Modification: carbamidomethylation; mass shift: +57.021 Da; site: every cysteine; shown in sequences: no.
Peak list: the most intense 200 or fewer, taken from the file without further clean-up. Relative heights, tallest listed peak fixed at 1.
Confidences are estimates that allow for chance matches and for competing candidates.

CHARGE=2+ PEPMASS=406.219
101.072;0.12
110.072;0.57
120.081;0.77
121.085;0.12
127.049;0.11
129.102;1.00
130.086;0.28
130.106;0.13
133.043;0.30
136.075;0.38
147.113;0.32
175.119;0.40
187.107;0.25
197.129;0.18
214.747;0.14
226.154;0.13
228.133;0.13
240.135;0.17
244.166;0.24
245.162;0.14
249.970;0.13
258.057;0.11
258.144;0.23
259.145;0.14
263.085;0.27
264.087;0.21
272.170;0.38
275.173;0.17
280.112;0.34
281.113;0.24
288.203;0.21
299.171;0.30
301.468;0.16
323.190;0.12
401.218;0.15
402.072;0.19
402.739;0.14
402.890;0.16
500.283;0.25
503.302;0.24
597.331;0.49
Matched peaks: y1+ +R 175.119 | y2+ +P 272.170 | y3+ +E 401.218 | y4+ +V 500.283 | y5+ +P 597.331 | y5++ 299.171 | a2+ 187.107
Call: DVPVEPR, confident, 98%
Modified residues: none | Elemental formula: C35H58N10O12 | Calculated monoisotopic mass: 810.4236 Da | Explained intensity: 21% | Bond coverage: 5 of 6 | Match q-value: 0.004 | Order not shown by the fragments: D1-V2

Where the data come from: Origin (species): Sus scrofa domesticus. Digestion enzyme: trypsin. The instrument was Q Exactive HF, and the fragmentation method was HCD.